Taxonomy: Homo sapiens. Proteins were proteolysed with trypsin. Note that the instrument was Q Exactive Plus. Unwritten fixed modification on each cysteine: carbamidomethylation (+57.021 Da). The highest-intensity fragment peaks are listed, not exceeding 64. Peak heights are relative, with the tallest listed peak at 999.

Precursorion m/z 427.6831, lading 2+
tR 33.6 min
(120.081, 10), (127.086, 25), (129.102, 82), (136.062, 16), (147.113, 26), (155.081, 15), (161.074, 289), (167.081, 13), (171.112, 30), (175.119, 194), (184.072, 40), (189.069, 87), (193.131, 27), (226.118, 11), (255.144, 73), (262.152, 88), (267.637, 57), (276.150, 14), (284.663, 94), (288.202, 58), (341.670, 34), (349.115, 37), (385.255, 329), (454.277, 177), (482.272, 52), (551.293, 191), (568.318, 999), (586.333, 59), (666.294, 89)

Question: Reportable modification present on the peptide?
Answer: Yes, report phosphorylation on S4.

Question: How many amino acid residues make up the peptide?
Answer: Residue count: 7.

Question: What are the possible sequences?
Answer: GMNS[Phospho]PLR
P(correct): 99%

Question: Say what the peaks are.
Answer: 161.074 = a2; 175.119 = y1; 189.069 = b2; 284.663 = y5-98^2; 288.202 = y2; 385.255 = y3; 454.277 = y4-98; 568.318 = y5-98; 666.294 = y5

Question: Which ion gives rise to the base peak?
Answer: The annotation at m/z 568.318 is y5-98, which stands for the last 5 residues (NSPLR), charge 1+ after loss of phosphoric acid.